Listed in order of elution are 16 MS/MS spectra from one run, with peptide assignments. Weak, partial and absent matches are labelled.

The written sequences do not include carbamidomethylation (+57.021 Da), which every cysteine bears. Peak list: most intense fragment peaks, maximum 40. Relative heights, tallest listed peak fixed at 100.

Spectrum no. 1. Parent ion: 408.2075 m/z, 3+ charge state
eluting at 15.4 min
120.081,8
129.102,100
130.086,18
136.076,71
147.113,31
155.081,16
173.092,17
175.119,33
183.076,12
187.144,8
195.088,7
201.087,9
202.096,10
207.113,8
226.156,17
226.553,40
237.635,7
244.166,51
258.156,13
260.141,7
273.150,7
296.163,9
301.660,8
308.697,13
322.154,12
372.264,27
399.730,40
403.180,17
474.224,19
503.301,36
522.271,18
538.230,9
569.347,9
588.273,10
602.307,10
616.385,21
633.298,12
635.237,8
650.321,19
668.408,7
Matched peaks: 120.081 is imm F, 202.096 is b4(2+), 403.180 is b4, 474.224 is b5, 522.271 is y4, 633.298 is y5-NH3, 650.321 is y5
Peptide candidates:
  AHGHAVQAFRE (75%)
  none of these (25%)
Precursor neutral mass: 1221.601 Da

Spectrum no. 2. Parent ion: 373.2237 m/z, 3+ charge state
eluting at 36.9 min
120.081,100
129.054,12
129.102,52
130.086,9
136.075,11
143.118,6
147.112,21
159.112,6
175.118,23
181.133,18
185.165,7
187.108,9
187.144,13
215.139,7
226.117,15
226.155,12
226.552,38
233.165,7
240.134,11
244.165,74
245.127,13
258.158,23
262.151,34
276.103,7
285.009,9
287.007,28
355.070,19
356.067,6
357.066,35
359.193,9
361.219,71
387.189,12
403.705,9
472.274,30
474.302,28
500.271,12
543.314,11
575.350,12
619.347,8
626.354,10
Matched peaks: 175.118 is y1, 240.134 is b2-H2O, 245.127 is y2-NH3, 262.151 is y2, 359.193 is b3, 361.219 is y3, 472.274 is b4, 474.302 is y4, 543.314 is b5, 575.350 is y5, 626.354 is b6-H2O
Peptide candidates:
  KETLATLVSR (99%)
Cleavages seen: 7 of 9
Precursor neutral mass: 1116.649 Da
Order not shown by the fragments: K1-T3

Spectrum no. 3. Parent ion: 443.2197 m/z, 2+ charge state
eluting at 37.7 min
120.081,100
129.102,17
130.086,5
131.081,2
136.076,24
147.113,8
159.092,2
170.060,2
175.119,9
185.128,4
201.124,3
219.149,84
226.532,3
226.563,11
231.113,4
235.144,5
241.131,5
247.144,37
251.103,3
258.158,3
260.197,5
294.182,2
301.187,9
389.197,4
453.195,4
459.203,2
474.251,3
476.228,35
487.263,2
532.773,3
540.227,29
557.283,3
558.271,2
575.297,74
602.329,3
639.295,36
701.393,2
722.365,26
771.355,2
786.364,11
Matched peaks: 120.081 is imm F, 175.119 is y1, 219.149 is a2, 247.144 is b2, 389.197 is y3-CH4SO, 453.195 is y3, 476.228 is y4-CH4SO, 540.227 is y4, 575.297 is y5-CH4SO, 639.295 is y5, 722.365 is y6-CH4SO, 786.364 is y6
Peptide candidates:
  VFVSM(ox)MR (55%)
  VFVSMM(ox)R (45%)
These differ only in where the modification sits.
Precursor neutral mass: 884.425 Da

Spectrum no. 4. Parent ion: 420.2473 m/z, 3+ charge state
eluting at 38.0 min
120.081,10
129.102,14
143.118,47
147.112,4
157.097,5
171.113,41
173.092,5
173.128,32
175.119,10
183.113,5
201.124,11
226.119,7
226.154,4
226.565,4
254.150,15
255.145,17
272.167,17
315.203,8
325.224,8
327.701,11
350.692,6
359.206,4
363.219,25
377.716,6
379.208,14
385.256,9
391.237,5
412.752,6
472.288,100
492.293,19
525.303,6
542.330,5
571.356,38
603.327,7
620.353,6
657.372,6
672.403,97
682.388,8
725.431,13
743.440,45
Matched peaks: 120.081 is imm F, 175.119 is y1, 350.692 is y6-NH3(2+), 359.206 is y6(2+), 379.208 is y3, 492.293 is y4, 525.303 is b5-NH3, 542.330 is b5, 603.327 is y5-NH3, 620.353 is y5
Peptide candidates:
  KIVSNPQLGFR (90%)
Cleavages seen: 5 of 10
Precursor neutral mass: 1257.720 Da
Order not shown by the fragments: K1-N5, G9-F10

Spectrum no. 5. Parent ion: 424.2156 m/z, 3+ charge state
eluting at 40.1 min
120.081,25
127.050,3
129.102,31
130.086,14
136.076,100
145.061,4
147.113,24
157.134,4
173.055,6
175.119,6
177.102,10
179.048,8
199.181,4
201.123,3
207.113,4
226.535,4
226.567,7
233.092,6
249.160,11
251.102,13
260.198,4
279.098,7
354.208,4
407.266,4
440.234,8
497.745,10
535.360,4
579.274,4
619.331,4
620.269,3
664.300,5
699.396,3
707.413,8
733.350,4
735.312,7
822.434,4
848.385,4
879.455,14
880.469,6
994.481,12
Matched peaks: 120.081 is imm F, 129.102 is y1-H2O, 130.086 is y1-NH3, 136.076 is imm Y, 145.061 is int(DG-CO), 147.113 is y1, 173.055 is int(DG), 249.160 is a2, 251.102 is int(YD-CO), 260.198 is y2, 279.098 is int(YD), 354.208 is y6(2+), 407.266 is y3, 440.234 is y8(2+), 497.745 is y9(2+), 535.360 is y4, 579.274 is y10(2+), 707.413 is y6, 822.434 is y7, 879.455 is y8, 994.481 is y9
Peptide candidates:
  IYDGDGDKFLK (99%)
Cleavages seen: 9 of 10
Precursor neutral mass: 1269.625 Da
Order not shown by the fragments: G6-D7

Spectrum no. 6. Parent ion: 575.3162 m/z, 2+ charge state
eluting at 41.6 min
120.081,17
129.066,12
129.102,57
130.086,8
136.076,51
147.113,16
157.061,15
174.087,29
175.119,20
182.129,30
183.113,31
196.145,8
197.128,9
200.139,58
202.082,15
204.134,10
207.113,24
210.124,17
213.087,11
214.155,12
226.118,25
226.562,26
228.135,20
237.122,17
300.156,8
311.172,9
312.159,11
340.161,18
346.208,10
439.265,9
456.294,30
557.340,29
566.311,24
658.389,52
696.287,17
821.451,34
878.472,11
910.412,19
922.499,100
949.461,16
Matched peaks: 136.076 is imm Y, 175.119 is y1, 200.139 is a2, 210.124 is b2-H2O, 228.135 is b2, 300.156 is int(TTP), 311.172 is b3-H2O, 312.159 is b3-NH3, 439.265 is y4-NH3, 456.294 is y4, 557.340 is y5, 566.311 is precursor-H2O(2+), 658.389 is y6, 821.451 is y7, 922.499 is y8
Peptide candidates:
  QVTYTTPLAR (99%)
Cleavages seen: 6 of 9
Precursor neutral mass: 1148.618 Da
Order not shown by the fragments: Q1-V2, P7-A9

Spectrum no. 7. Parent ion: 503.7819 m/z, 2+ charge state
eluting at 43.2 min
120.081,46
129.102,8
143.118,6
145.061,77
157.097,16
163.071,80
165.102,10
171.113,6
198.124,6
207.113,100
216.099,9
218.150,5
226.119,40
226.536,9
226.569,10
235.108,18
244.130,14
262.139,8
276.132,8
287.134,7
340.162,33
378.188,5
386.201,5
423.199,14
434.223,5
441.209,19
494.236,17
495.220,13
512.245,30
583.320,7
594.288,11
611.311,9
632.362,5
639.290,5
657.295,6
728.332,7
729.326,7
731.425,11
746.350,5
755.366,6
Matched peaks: 120.081 is imm F, 129.102 is y1-H2O, 218.150 is y2, 276.132 is b2, 434.223 is y4, 632.362 is y6, 731.425 is y7
Peptide candidates:
  FQVVVTDAK (60%)
  none of these (40%)
Precursor neutral mass: 1005.549 Da

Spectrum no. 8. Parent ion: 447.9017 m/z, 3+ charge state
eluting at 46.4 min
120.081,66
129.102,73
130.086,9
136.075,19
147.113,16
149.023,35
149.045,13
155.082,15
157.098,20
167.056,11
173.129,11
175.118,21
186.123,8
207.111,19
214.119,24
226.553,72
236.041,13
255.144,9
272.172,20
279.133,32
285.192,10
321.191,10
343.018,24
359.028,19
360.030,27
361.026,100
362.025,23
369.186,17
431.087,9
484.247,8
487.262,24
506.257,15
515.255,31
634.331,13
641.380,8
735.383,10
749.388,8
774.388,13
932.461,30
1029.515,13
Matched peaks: 120.081 is imm F, 129.102 is a2, 155.082 is int(PG), 157.098 is b2, 175.118 is y1, 186.123 is a3, 214.119 is b3, 255.144 is y2-NH3, 272.172 is y2, 369.186 is y3-NH3, 487.262 is y4, 506.257 is y10-H2O(2+), 515.255 is y10(2+), 634.331 is y5, 774.388 is y7, 932.461 is y9, 1029.515 is y10
Peptide candidates:
  VGGVPGTGT(-h2o)FTNPR (40%)
  VGGVPGT(-h2o)GTFTNPR (40%)
  none of these (20%)
These differ only in where the modification sits.
Precursor neutral mass: 1340.683 Da

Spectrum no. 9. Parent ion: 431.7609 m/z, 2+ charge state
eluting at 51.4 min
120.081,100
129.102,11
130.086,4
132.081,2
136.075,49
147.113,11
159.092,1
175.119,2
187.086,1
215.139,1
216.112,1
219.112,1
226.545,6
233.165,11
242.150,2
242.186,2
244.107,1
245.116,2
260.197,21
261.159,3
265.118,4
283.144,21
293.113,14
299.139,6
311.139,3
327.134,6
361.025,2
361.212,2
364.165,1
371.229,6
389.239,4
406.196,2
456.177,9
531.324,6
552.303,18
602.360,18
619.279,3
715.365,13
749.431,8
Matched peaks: 120.081 is imm F, 175.119 is y1, 233.165 is a2, 242.150 is int(AGI), 261.159 is b2, 531.324 is y5, 602.360 is y6, 749.431 is y7
Peptide candidates:
  IFAGIVSR (85%)
  none of these (15%)
Cleavages seen: 4 of 7
Precursor neutral mass: 861.507 Da
Order not shown by the fragments: G4-S7

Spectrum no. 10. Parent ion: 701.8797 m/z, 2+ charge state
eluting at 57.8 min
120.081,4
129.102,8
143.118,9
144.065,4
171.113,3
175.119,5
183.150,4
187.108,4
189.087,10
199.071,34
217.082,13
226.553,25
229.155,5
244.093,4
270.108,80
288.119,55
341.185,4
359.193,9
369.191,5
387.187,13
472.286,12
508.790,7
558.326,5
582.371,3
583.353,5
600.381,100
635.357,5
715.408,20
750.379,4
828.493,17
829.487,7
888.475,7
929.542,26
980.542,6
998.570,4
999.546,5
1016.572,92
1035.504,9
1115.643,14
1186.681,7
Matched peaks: 129.102 is y1-H2O, 143.118 is int(AV-CO), 171.113 is int(AV), 187.108 is int(VS), 189.087 is a2, 199.071 is b2-H2O, 217.082 is b2, 270.108 is b3-H2O, 288.119 is b3, 359.193 is a4, 387.187 is b4, 508.790 is y9(2+), 558.326 is y10(2+), 582.371 is y5-H2O, 583.353 is y5-NH3, 600.381 is y5, 635.357 is y12-H2O(2+), 715.408 is y6, 828.493 is y7, 929.542 is y8, 998.570 is y9-H2O, 999.546 is y9-NH3, 1016.572 is y9, 1115.643 is y10, 1186.681 is y11
Peptide candidates:
  DTAVSTLDPTVRK (99%)
Cleavages seen: 7 of 12
Precursor neutral mass: 1401.745 Da
Order not shown by the fragments: D1-T2, P9-K13

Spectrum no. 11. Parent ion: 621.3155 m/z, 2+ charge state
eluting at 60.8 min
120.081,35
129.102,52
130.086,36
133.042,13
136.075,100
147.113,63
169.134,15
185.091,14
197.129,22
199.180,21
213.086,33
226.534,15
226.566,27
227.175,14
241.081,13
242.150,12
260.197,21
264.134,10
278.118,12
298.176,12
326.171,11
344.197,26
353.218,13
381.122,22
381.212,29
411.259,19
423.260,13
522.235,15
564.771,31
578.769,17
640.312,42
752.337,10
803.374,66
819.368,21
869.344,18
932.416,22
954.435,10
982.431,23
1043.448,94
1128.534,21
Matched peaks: 129.102 is y1-H2O, 130.086 is y1-NH3, 133.042 is imm C(cam), 136.075 is imm Y, 147.113 is y1, 169.134 is int(LT(-h2o)-CO), 185.091 is int(T(-h2o)E-CO), 197.129 is int(LT(-h2o)), 199.180 is a2, 213.086 is int(T(-h2o)E), 227.175 is b2, 260.197 is y2, 326.171 is int(LT(-h2o)E), 381.122 is int(YGC), 423.260 is y3, 564.771 is y9(2+), 640.312 is y5, 803.374 is y6, 819.368 is b7, 932.416 is y7, 954.435 is a8, 982.431 is b8, 1128.534 is y9
Peptide candidates:
  LLT(-h2o)EYGCYIK (90%)
Cleavages seen: 8 of 9
Precursor neutral mass: 1240.616 Da
Order not shown by the fragments: G6-C7

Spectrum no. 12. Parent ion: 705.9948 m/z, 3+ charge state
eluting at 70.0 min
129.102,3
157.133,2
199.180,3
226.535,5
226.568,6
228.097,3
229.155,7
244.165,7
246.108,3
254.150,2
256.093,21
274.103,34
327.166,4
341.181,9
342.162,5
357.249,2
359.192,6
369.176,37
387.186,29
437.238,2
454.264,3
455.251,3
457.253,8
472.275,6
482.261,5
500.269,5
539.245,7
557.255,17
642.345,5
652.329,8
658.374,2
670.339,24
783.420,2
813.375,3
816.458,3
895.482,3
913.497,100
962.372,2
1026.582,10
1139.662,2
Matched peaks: 129.102 is y1-H2O, 157.133 is a2, 813.375 is y6
Peptide candidates:
  AIEQWSPVSM(ox)ASPYYNEK (40%)
  AIEQW(ox)SPVSMASPYYNEK (5%)
  none of these (55%)
These differ only in where the modification sits.
Precursor neutral mass: 2114.963 Da

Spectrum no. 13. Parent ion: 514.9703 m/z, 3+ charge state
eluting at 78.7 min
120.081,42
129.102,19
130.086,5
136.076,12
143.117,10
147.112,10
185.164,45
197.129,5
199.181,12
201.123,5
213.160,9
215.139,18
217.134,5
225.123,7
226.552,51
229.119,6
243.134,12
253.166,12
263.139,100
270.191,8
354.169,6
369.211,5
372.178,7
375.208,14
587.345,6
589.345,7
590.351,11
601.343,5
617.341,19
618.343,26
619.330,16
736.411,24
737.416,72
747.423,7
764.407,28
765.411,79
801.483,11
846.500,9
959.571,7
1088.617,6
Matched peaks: 120.081 is imm F, 129.102 is y1-H2O, 130.086 is y1-NH3, 147.112 is y1, 185.164 is a2, 213.160 is b2, 354.169 is int(ELE-H2O), 372.178 is int(ELE), 375.208 is y3, 601.343 is y10(2+), 619.330 is y5, 747.423 is y6, 846.500 is y7, 959.571 is y8, 1088.617 is y9
Peptide candidates:
  LVELELVKPFPMK (99%)
Cleavages seen: 9 of 12
Precursor neutral mass: 1541.889 Da
Order not shown by the fragments: L1-V2, P9-F10, P11-M12

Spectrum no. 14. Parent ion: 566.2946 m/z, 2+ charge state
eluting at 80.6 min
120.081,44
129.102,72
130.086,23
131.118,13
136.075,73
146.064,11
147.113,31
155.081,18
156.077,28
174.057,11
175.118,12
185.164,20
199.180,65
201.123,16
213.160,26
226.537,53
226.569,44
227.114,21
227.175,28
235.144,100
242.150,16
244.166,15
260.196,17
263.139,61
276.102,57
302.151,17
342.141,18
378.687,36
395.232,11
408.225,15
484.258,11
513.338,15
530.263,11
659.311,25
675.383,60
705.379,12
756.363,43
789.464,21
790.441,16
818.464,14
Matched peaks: 120.081 is imm F, 136.075 is imm Y, 156.077 is y1, 227.114 is y2, 235.144 is a2, 263.139 is b2, 302.151 is int(PGF), 342.141 is y3, 378.687 is y7(2+), 530.263 is int(PGFID), 659.311 is y6, 756.363 is y7
Peptide candidates:
  YVLPGFIDAH (99%)
Cleavages seen: 6 of 9
Precursor neutral mass: 1130.575 Da
Order not shown by the fragments: Y1-V2, G5-I7

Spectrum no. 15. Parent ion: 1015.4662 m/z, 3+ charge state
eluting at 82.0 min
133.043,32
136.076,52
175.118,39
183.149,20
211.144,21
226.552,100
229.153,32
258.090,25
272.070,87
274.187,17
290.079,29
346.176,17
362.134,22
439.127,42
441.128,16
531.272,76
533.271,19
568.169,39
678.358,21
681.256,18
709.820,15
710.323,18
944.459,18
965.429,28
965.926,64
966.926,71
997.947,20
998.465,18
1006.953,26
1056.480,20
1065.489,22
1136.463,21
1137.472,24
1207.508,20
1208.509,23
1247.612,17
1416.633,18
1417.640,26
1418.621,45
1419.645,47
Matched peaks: no assignments
Peptide candidates: unknown
Precursor neutral mass: 3043.377 Da

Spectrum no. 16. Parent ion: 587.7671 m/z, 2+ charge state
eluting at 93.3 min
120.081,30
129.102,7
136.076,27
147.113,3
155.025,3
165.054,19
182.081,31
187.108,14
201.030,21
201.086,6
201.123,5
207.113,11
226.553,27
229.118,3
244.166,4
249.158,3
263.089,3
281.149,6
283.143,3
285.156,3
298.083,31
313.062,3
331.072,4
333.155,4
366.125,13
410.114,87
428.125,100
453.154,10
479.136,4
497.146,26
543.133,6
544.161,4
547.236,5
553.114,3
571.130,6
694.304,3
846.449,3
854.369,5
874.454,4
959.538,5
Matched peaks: 120.081 is imm F, 136.076 is imm Y, 182.081 is y1, 263.089 is b2, 281.149 is y2, 547.236 is b5, 694.304 is b6
Peptide candidates:
  MMVNAFAEVY (90%)
Cleavages seen: 5 of 9
Precursor neutral mass: 1173.520 Da
Order not shown by the fragments: V3-A5, A7-E8

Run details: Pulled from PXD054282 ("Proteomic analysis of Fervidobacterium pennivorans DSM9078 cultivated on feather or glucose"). Material from Fervidobacterium pennivorans DSM 9078 was analysed. Conditions of this sample: strain: DSM 9078; genome: CP003260. Proteins were digested with trypsin. Data were collected on Orbitrap Exploris 480.